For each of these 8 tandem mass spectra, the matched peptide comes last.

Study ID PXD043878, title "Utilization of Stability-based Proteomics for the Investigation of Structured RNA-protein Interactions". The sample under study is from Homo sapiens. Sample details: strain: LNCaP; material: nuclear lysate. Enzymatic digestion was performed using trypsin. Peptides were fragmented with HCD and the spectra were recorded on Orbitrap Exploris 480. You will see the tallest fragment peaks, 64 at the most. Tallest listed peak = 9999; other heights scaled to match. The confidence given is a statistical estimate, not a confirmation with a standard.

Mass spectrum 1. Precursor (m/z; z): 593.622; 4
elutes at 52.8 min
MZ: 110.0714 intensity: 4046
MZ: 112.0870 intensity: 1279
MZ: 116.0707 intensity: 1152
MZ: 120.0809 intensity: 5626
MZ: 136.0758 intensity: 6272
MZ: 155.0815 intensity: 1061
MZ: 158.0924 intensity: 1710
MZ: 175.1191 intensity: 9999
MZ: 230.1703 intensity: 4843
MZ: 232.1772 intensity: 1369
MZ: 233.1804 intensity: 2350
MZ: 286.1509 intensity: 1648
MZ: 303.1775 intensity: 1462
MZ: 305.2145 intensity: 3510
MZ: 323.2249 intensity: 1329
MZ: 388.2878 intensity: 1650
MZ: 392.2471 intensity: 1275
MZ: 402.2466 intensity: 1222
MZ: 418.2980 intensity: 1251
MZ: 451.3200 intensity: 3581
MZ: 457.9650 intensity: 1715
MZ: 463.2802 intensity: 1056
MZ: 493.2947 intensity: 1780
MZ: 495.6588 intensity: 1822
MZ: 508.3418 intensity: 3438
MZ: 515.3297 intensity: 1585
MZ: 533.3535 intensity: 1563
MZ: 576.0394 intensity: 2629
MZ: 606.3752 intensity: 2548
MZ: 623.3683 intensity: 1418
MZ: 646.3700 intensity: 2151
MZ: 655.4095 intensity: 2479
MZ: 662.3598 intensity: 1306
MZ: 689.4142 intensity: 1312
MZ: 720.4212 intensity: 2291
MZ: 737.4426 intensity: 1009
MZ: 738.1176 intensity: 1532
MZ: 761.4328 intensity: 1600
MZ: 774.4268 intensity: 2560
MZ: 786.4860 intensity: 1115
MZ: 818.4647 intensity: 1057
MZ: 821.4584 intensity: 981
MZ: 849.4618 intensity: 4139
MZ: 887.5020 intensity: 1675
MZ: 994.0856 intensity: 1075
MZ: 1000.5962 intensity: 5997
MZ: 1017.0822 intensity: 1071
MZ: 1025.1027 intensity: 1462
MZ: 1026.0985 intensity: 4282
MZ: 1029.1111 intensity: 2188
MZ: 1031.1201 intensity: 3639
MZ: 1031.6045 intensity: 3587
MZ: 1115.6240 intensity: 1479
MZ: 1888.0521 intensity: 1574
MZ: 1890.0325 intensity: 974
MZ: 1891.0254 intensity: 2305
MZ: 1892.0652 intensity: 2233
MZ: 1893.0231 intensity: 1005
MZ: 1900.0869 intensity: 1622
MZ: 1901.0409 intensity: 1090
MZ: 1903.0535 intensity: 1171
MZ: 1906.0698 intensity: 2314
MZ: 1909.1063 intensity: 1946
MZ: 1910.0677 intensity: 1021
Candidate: [TMTpro]-SK[TMTpro]K[TMTpro]DLIQMLVQR 99%
Modified residues: a TMTpro tag on the N-terminus, a TMTpro tag on K2 and a TMTpro tag on K3
Backbone bonds with an ion: 10 of 11
From protein: DNA topoisomerase 2-beta (TOP2B, Q02880)
Protein's organism: Homo sapiens
Neutral mass: 2370.459 Da
Order taken from the database: none
Annotation:
ion	m/z
imm. R-NH3	112.0870
y1-NH3+	158.0924
y1+	175.1191
y2-NH3+	286.1509
y2+	303.1775
intact tag	305.2145
b1+	392.2471
y3+	402.2466
b4+++	457.9650
b5+++	495.6588
y4+	515.3297
b6+++	533.3535
b7+++	576.0394
y5+	646.3700
y6+	774.4268
y8+	1000.5962
y9+	1115.6240

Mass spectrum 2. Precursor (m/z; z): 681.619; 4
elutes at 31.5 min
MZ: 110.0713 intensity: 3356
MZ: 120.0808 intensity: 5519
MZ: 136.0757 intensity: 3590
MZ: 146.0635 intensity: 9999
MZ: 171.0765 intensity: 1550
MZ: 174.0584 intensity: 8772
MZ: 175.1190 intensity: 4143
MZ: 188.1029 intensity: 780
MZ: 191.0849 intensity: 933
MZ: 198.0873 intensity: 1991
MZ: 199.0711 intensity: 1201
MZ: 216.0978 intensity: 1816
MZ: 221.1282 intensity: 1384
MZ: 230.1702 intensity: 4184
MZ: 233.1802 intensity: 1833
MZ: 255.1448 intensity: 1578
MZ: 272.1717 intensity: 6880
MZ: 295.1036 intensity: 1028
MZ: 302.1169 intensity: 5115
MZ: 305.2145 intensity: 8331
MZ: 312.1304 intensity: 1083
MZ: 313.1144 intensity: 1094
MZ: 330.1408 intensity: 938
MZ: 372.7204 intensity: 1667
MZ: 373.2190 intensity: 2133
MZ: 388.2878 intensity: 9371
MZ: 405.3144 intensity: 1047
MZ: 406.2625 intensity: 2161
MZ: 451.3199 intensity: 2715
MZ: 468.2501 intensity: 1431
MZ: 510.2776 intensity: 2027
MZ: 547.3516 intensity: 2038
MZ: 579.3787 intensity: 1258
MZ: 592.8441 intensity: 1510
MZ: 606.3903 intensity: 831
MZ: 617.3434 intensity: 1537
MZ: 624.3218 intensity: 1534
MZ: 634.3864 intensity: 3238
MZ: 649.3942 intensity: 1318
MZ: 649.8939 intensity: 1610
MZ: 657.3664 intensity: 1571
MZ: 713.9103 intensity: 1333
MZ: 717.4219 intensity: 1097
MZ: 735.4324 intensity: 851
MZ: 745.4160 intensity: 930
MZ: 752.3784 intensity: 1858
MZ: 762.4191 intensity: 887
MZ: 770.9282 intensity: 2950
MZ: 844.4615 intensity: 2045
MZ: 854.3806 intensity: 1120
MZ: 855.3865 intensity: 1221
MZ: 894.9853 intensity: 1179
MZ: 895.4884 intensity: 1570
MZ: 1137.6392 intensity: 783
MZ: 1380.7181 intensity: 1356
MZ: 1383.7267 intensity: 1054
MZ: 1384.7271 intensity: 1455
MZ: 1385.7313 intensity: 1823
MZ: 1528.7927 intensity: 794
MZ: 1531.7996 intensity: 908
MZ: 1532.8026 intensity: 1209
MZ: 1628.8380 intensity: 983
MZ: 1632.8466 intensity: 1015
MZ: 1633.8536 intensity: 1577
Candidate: [Acetyl]-MQSNK[TMTpro]TFNLEK[TMTpro]QNHTPR 99%
Modified residues: acetylation on the N-terminus, a TMTpro tag on K5 and a TMTpro tag on K11
Backbone bonds with an ion: 14 of 16
From protein: Non-POU domain-containing octamer-binding protein (NONO, Q15233)
Protein's organism: Homo sapiens
Neutral mass: 2722.447 Da
Order taken from the database: S3-K5
Annotation:
ion	m/z
imm. H	110.0713
imm. F	120.0808
a1+	146.0635
b1+	174.0584
y1+	175.1190
int QS-CO	188.1029
int QS-H2O	198.0873
int QS	216.0978
y2-NH3+	255.1448
y2+	272.1717
b2+	302.1169
intact tag	305.2145
int QSN-H2O	312.1304
int QSN	330.1408
y3+	373.2190
b5++	468.2501
y4+	510.2776
int NK[TMTpro]	547.3516
y7++	592.8441
y5+	624.3218
int SNK[TMTpro]	634.3864
y8++	657.3664
y9++	713.9103
int SNK[TMTpro]T	735.4324
y6+	752.3784
y10-NH3++	762.4191
y10++	770.9282
y11++	844.4615
y12++	894.9853
y12++ isotope	895.4884

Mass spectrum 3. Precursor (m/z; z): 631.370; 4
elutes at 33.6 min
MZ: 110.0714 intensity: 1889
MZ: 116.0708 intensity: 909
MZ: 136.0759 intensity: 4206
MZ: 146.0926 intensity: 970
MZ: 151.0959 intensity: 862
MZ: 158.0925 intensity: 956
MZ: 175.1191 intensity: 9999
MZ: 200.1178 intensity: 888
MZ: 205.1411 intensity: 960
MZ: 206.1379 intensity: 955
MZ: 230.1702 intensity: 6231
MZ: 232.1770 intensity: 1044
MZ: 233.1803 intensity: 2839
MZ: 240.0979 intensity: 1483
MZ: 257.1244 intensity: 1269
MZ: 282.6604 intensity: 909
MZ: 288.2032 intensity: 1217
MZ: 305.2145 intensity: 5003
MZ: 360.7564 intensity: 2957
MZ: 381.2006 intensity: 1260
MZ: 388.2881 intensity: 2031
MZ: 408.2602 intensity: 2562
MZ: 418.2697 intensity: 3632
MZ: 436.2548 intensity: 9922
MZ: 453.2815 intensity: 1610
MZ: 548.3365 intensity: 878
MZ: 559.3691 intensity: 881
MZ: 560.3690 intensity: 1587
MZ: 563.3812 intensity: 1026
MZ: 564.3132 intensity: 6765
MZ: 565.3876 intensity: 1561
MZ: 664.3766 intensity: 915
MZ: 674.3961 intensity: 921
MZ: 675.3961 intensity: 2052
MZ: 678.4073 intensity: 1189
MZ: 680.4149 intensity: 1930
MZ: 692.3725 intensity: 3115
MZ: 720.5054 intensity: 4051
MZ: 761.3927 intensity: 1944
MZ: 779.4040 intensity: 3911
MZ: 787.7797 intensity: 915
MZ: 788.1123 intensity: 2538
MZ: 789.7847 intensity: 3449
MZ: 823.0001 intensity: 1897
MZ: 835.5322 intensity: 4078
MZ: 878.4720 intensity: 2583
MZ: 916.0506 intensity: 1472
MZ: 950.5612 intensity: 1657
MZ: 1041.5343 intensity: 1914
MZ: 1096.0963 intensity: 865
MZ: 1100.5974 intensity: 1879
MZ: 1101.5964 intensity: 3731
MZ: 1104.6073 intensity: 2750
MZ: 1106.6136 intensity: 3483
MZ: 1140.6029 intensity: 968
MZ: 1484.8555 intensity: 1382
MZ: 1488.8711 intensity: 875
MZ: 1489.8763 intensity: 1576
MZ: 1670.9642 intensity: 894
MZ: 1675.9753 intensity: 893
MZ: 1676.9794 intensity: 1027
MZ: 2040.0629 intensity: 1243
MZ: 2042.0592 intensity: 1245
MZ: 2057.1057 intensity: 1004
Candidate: [TMTpro]-MQQSVYVK[TMTpro]DDK[TMTpro]IR 99%
Modified residues: a TMTpro tag on the N-terminus, a TMTpro tag on K8 and a TMTpro tag on K11
Backbone bonds with an ion: 12 of 12
From protein: Kinectin (KTN1, Q86UP2)
Protein's organism: Homo sapiens
Neutral mass: 2521.451 Da
Order taken from the database: none
Annotation:
ion	m/z
imm. Y	136.0759
y1-NH3+	158.0925
y1+	175.1191
int QQ	257.1244
y2+	288.2032
intact tag	305.2145
y3++	360.7564
a1+	408.2602
y4++	418.2697
b1+	436.2548
int K[TMTpro]D	548.3365
b2+	564.3132
a3+	664.3766
b3+	692.3725
y3+	720.5054
b4-H2O+	761.3927
b4+	779.4040
y8++	823.0001
y4+	835.5322
b5+	878.4720
y10++	916.0506
y5+	950.5612
b6+	1041.5343
b7+	1140.6029

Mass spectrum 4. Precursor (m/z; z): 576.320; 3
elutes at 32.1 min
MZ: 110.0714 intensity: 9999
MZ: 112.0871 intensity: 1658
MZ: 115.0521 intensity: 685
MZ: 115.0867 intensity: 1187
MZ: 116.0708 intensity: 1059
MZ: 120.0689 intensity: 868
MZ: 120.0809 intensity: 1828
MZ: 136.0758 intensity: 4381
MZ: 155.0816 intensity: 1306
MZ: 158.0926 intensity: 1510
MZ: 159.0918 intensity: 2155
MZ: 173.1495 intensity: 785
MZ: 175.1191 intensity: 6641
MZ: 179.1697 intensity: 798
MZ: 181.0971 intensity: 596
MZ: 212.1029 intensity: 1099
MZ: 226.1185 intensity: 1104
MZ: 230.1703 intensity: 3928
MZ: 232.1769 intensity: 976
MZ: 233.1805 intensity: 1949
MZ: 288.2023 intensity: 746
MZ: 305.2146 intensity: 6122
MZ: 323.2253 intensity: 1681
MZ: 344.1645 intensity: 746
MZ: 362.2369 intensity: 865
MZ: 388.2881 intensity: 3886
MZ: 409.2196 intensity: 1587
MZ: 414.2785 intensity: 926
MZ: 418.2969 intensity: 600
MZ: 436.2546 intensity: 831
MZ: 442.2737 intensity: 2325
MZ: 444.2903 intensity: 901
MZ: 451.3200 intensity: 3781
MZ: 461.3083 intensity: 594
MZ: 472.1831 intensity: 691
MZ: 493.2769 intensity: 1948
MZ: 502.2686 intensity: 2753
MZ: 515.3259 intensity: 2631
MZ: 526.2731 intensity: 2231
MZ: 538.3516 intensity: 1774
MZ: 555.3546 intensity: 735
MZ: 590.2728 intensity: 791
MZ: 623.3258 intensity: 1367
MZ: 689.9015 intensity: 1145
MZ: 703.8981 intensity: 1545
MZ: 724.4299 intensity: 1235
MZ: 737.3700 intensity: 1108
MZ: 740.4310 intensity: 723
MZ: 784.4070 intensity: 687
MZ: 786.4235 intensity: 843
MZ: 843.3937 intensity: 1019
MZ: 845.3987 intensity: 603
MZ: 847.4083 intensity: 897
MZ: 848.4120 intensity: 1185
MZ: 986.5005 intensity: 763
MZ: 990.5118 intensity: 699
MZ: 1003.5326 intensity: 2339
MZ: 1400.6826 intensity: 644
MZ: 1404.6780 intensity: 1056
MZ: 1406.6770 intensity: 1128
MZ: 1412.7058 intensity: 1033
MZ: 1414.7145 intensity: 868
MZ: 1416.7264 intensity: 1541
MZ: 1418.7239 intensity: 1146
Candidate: [TMTpro]-RAPQMDWSK[TMTpro] 99%
Modified residues: a TMTpro tag on the N-terminus and a TMTpro tag on K9
Backbone bonds with an ion: 3 of 8
From protein: Na(+)/H(+) exchange regulatory cofactor NHE-RF1 (NHERF1, O14745)
Protein's organism: Homo sapiens
Neutral mass: 1725.938 Da
Order taken from the database: R1-D6
Annotation:
ion	m/z
imm. R-NH3	112.0871
imm. W	159.0918
intact tag	305.2146
y1+	451.3200
b6++	502.2686
b2-NH3+	515.3259
y2+	538.3516
y3+	724.4299
b4-NH3+	740.4310
b6-NH3+	986.5005
b6+	1003.5326

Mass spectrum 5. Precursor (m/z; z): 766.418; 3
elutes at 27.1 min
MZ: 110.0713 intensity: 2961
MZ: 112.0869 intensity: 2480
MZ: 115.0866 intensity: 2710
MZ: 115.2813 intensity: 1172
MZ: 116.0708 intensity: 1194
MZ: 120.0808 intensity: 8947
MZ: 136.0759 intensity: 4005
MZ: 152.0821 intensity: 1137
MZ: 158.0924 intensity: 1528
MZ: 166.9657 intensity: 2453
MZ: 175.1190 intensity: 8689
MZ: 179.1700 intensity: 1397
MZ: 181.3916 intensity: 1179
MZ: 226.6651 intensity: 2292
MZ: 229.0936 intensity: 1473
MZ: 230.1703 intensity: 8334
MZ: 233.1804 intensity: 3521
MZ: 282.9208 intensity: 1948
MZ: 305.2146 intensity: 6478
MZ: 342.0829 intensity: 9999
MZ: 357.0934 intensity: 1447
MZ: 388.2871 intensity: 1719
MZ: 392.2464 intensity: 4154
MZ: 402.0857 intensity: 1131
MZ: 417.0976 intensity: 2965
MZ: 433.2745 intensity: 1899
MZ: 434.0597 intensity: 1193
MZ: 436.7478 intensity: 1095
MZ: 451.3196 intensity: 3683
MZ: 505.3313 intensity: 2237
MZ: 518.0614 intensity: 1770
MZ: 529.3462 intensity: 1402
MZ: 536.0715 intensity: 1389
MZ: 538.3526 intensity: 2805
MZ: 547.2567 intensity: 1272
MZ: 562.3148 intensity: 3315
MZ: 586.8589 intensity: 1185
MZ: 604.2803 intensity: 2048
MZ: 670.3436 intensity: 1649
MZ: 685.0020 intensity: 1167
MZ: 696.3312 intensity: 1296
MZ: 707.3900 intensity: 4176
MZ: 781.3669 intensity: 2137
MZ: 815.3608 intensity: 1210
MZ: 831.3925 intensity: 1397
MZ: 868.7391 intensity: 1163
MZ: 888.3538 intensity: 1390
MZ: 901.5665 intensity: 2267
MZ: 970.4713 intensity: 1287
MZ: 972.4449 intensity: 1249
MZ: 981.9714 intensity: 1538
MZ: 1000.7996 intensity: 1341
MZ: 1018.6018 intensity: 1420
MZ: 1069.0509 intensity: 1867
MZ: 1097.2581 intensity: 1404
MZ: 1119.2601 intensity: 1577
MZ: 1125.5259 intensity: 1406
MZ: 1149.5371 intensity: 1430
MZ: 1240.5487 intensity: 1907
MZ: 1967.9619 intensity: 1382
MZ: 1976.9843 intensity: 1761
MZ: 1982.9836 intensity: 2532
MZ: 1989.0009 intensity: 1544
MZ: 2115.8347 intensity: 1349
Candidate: [TMTpro]-SLSDSESDDSK[TMTpro]SK[TMTpro] 90%
Modified residues: a TMTpro tag on the N-terminus, a TMTpro tag on K11 and a TMTpro tag on K13
Backbone bonds with an ion: 7 of 12
From protein: Chromobox protein homolog 3 (CBX3, Q13185)
Protein's organism: Homo sapiens
Neutral mass: 2296.232 Da
Order taken from the database: S3-D4, S5-D8, S10-K11
Annotation:
ion	m/z
intact tag	305.2146
b1+	392.2464
y1+	451.3196
b2+	505.3313
y4++	529.3462
y2+	538.3526
y5++	586.8589
b4+	707.3900
b8+	1125.5259
b9+	1240.5487

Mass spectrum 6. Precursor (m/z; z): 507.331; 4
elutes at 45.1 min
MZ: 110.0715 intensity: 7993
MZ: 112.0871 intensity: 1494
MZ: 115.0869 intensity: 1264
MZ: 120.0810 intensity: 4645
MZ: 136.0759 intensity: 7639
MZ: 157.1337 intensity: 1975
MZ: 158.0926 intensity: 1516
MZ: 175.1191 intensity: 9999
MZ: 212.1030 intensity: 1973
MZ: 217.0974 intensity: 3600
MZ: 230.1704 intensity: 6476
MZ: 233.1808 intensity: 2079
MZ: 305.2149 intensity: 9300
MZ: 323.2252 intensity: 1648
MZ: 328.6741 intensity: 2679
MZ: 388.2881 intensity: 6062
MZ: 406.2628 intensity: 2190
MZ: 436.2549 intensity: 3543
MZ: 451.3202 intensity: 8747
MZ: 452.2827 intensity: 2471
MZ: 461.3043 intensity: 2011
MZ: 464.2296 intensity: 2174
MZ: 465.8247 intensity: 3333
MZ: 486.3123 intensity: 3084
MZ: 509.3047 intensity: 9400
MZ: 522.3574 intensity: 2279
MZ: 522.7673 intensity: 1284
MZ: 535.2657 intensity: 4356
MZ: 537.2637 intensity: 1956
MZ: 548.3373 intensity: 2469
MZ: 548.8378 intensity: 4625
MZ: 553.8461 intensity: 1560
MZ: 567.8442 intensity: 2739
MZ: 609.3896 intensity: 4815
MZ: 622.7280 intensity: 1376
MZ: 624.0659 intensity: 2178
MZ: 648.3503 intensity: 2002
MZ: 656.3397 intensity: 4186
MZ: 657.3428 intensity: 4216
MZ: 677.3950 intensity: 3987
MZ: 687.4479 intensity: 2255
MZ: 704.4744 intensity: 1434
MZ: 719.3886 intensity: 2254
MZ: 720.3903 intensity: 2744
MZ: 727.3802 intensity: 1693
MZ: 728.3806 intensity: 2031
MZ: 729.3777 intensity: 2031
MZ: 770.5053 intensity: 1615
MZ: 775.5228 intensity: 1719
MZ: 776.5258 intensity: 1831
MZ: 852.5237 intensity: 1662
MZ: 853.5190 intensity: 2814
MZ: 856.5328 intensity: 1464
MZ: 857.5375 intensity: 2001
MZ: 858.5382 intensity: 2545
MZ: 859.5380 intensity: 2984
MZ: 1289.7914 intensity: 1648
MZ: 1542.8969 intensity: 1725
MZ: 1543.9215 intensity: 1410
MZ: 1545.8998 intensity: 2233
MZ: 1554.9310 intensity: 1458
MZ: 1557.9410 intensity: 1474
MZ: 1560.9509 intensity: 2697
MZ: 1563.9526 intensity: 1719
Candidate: [TMTpro]-K[TMTpro]LMDLLPK[TMTpro]R 90%
Modified residues: a TMTpro tag on the N-terminus, a TMTpro tag on K1 and a TMTpro tag on K8
Backbone bonds with an ion: 4 of 8
From protein: Cleavage and polyadenylation specificity factor subunit 6 (CPSF6, Q16630)
Protein's organism: Homo sapiens
Neutral mass: 2025.295 Da
Order taken from the database: L2-D4, P7-K8
Annotation:
ion	m/z
imm. R-NH3	112.0871
y1-NH3+	158.0926
y1+	175.1191
intact tag	305.2149
y5++	465.8247
b4++	548.8378
y3-NH3+	687.4479
y3+	704.4744
y8+	1289.7914

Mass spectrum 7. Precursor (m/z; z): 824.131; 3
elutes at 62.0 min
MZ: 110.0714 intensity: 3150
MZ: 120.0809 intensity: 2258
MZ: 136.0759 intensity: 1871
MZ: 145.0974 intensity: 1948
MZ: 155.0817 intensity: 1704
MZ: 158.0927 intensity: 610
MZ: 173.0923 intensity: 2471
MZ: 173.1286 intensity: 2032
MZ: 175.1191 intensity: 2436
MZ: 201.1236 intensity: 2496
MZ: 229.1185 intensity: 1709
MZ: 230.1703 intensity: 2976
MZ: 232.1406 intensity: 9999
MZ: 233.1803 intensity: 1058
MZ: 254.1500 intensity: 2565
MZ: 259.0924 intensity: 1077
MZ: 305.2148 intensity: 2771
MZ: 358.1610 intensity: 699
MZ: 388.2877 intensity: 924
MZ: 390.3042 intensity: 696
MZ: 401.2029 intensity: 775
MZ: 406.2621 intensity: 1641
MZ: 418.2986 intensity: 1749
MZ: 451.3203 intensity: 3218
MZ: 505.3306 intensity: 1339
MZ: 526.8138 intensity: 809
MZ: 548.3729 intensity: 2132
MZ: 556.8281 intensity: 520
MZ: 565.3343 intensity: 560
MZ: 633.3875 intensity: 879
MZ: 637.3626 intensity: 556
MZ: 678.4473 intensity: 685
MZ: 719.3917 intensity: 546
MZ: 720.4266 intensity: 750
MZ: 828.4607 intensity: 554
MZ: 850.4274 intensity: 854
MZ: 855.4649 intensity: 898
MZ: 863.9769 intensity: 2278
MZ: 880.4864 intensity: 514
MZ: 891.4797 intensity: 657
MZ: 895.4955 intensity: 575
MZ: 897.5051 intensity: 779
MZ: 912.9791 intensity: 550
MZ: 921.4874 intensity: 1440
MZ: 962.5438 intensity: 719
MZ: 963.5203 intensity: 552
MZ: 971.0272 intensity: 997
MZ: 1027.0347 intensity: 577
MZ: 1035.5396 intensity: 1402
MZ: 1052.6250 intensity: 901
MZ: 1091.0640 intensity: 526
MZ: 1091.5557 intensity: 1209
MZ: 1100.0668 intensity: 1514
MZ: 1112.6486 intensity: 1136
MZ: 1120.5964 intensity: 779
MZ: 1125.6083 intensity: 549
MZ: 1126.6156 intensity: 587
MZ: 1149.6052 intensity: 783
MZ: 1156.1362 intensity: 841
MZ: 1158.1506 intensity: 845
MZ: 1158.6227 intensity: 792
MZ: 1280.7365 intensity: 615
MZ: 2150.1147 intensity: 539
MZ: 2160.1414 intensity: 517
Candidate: [TMTpro]-TVQSLEIDLDSMRNLK[TMTpro] 90%
Modified residues: a TMTpro tag on the N-terminus and a TMTpro tag on K16
Backbone bonds with an ion: 9 of 15
From protein: Keratin, type I cytoskeletal 18 (KRT18, P05783)
Protein's organism: Homo sapiens
Neutral mass: 2469.371 Da
Order taken from the database: L5-E6, I7-D8, L9-D10, S11-R13, N14-L15
Annotation:
ion	m/z
intact tag	305.2148
b1+	406.2621
y1+	451.3203
b2+	505.3306
y6++	526.8138
b3+	633.3875
y3+	678.4473
b4+	720.4266
b6+	962.5438
y6+	1052.6250
y8+	1280.7365

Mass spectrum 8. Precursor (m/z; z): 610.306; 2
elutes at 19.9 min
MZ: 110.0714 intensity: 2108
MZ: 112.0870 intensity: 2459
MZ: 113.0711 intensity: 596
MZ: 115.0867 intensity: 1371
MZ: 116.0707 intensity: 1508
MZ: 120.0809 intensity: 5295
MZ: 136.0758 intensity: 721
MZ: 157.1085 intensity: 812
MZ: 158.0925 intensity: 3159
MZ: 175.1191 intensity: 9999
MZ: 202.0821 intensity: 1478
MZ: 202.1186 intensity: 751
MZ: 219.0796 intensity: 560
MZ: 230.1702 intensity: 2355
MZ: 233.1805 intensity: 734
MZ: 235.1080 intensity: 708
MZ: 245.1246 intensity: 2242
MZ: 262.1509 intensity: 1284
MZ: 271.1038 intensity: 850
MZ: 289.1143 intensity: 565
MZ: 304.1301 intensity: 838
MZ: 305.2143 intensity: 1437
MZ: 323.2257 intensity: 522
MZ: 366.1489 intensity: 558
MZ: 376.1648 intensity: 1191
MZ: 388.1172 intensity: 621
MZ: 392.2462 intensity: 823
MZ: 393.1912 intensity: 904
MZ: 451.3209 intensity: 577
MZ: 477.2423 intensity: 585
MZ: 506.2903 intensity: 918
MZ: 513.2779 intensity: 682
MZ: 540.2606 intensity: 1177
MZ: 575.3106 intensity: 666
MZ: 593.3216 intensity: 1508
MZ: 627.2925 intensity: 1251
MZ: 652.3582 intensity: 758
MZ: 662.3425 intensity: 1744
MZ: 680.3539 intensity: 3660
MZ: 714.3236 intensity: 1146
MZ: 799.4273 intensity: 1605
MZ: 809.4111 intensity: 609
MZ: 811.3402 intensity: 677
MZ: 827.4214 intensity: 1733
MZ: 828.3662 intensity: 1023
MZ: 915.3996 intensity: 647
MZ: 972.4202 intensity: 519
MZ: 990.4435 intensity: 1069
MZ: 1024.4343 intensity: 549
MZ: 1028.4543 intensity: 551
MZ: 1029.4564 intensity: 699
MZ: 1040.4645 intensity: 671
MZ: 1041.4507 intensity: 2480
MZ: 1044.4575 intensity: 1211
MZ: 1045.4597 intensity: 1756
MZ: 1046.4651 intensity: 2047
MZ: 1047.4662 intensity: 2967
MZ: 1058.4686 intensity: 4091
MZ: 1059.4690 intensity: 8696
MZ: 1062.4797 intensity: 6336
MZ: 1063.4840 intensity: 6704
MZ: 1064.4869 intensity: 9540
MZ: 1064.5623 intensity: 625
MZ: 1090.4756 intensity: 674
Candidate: [TMTpro]-SNSSFMSR 99%
Modified residues: a TMTpro tag on the N-terminus
Backbone bonds with an ion: 7 of 7
From protein: Extended synaptotagmin-1 (ESYT1, Q9BSJ8)
Protein's organism: Homo sapiens
Neutral mass: 1218.597 Da
Order taken from the database: none
Annotation:
ion	m/z
imm. R-NH3	112.0870
imm. F	120.0809
y1-H2O+	157.1085
y1-NH3+	158.0925
y1+	175.1191
y2-NH3+	245.1246
y2+	262.1509
int NSS-H2O	271.1038
int NSS	289.1143
intact tag	305.2143
int SFM	366.1489
y3-NH3+	376.1648
b1+	392.2462
y3+	393.1912
b2+	506.2903
y4+	540.2606
b3-H2O+	575.3106
b3+	593.3216
y5+	627.2925
a4+	652.3582
b4-H2O+	662.3425
b4+	680.3539
y6+	714.3236
a5+	799.4273
b5-H2O+	809.4111
y7-NH3+	811.3402
b5+	827.4214
y7+	828.3662